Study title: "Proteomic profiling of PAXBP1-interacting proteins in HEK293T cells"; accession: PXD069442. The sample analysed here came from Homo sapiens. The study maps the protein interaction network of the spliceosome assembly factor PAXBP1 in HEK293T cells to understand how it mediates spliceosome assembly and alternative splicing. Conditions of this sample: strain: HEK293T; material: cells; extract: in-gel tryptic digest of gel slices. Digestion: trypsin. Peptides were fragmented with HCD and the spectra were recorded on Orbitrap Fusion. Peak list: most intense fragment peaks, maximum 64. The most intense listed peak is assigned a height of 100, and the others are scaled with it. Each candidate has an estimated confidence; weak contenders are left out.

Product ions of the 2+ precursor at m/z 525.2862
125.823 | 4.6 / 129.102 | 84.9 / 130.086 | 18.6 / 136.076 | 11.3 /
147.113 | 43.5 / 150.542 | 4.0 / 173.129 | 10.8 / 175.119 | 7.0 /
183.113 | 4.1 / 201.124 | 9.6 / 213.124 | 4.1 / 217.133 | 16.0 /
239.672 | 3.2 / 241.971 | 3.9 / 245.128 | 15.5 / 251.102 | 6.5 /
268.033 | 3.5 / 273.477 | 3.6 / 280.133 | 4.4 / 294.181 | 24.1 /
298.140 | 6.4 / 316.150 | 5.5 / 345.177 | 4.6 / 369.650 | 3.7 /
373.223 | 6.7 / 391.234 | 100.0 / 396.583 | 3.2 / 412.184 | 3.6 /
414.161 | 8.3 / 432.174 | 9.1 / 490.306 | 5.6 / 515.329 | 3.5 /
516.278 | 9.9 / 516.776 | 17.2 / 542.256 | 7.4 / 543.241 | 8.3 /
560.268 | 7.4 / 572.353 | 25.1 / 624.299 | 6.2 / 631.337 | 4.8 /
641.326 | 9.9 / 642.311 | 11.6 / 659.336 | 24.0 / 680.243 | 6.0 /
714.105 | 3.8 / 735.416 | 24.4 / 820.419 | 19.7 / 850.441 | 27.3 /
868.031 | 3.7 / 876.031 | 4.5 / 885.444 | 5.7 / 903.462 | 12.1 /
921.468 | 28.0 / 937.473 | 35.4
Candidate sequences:
1. KTDNTVPFK | confident
Precursor error: +2.4 ppm
Share of listed intensity explained: 70%
Bond coverage: 7 of 8
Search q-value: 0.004
From protein: PAX3- and PAX7-binding protein 1 (PAXBP1, Q9Y5B6)
Location: 369-377
Species: Homo sapiens
Neutral mass: 1048.558 Da
Identified fragments: 147.113: y1, 294.181: y2, 391.234: y3, 490.306: y4, 820.419: y7, 921.468: y8, 345.177: b3, 560.268: b5, 659.336: b6, 903.462: b8, 129.102: y1-H2O, 130.086: y1-NH3, 373.223: y3-H2O, 213.124: b2-NH3, 542.256: b5-H2O, 543.241: b5-NH3, 641.326: b6-H2O, 642.311: b6-NH3, 885.444: b8-H2O, 631.337: a6, 516.278: parent-H2O^2, 516.776: parent-NH3^2, 173.129: int TV-CO, 183.113: int TV-H2O, 201.124: int TV, 217.133: int PF-CO, 245.128: int PF, 432.174: int TDNT